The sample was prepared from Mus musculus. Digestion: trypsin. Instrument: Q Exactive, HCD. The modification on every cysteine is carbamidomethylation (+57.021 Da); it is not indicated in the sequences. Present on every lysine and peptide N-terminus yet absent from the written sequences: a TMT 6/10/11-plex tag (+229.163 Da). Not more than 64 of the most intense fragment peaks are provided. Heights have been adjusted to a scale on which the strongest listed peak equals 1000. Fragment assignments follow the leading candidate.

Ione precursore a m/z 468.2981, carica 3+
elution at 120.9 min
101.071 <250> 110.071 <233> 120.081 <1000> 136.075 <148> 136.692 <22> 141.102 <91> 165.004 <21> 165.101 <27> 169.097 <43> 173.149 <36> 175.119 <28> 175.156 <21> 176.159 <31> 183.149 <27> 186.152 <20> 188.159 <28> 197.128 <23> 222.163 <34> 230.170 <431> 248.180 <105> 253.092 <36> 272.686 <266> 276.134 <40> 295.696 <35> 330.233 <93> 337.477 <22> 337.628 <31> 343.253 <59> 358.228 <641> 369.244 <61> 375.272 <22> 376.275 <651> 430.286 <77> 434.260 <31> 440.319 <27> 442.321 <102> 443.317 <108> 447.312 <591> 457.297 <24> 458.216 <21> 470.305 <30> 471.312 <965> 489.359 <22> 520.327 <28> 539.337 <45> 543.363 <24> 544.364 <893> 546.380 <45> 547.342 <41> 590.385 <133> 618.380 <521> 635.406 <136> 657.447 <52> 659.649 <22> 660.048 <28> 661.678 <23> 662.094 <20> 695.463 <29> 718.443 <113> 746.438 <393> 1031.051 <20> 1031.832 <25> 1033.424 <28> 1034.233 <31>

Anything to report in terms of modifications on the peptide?
Nope.

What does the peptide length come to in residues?
8 residues.

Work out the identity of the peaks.
376.275  y1
447.312  y2
544.364  y3
272.686  y3++
657.447  y4
358.228  b1
471.312  b2
618.380  b3
746.438  b4
430.286  y2-NH3
330.233  a1
443.317  a2
590.385  a3
718.443  a4
141.102  int(PA-CO)
169.097  int(PA)
276.134  int(FQ)
101.071  imm. Q
120.081  imm. F
230.170  tag ion

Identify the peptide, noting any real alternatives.
QLFQLPAK
Estimated confidence: 99%

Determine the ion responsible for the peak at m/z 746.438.
Assignment for m/z 746.438: b4, i.e. the first 4 residues (QLFQ), charge 1+.